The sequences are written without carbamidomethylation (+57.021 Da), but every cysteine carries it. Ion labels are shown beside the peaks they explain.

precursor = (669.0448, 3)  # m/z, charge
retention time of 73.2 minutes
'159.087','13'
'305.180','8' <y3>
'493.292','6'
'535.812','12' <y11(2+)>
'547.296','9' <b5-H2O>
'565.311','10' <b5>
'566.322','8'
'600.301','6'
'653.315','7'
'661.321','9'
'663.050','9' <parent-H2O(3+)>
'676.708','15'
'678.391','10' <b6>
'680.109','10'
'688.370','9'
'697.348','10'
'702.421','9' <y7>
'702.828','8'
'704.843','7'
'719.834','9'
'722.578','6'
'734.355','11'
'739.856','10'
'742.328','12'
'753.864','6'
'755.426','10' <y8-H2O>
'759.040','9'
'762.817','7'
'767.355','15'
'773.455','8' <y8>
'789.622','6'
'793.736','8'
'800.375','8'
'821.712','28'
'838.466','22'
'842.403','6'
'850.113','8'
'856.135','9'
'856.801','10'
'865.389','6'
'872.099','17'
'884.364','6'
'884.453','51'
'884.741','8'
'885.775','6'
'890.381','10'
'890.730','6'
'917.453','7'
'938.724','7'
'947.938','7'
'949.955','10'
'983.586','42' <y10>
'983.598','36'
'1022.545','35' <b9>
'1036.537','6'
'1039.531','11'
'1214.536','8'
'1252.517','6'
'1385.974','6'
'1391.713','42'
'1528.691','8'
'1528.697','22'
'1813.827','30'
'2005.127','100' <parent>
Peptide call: HNISIIAWSPLAQGVLTGK [probable]
PTMs: none | Molecular formula: C92H149N25O25 | Calculated mass: 2004.1156 Da | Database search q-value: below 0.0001 | Stretches of unproven order: H1-I5, A7-W8, P10-L11, Q13-L16, T17-K19

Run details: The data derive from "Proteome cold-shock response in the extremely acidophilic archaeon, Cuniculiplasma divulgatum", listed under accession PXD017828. The sample was obtained from Cuniculiplasma divulgatum. Sample details: strain: S5 (JCM 30642T); material: cells; medium: modified DSMZ medium 88. Digestion of the proteins employed trypsin.